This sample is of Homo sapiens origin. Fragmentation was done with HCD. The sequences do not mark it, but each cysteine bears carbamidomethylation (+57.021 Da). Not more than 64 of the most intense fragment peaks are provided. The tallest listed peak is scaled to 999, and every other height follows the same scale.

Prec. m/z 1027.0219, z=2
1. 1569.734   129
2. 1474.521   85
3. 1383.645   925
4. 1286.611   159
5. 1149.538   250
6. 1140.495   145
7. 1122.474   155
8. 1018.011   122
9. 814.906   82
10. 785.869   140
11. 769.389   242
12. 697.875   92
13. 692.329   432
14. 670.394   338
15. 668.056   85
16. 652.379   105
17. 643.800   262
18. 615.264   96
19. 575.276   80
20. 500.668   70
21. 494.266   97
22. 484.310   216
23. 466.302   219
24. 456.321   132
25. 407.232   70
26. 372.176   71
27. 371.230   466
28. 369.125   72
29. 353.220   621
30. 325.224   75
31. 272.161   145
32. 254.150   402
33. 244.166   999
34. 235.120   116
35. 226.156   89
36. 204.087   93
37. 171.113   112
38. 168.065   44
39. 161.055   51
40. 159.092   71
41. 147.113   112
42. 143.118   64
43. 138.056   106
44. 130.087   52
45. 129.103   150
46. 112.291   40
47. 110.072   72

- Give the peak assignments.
  y1 147.11, y2 244.17, y3 407.23, y4 494.27, y6 769.39, y9 1149.54, y9++ 575.28, y10 1286.61, y10++ 643.80, y11 1383.65, y11++ 692.33, y12 1569.73, b2 171.11, b3 272.16, b4 371.23, b5 484.31, b6 670.39, y1-H2O 129.10, y1-NH3 130.09, y2-H2O 226.16, b3-H2O 254.15, b4-H2O 353.22, b5-H2O 466.30, b6-H2O 652.38, b14-H2O++ 814.91, a2 143.12, a5 456.32, prec-H2O++ 1018.01, PH internal 235.12, PHH internal 372.18, PHHQD internal 615.26, H immonium 110.07, W immonium 159.09

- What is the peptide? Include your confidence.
  GLTVLWPHHQDFQSYPK (confident)

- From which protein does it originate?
  Interleukin-1 receptor type 2 (IL1R2, P27930), residues 382 to 398.

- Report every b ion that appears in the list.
  b2, b3, b4, b5 and b6.

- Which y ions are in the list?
  y1, y2, y3, y4, y6, y9, y10, y11 and y12.

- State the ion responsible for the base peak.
  The ion y2 gives the peak at m/z 244.166; it corresponds to the last 2 residues (PK), charge 1+.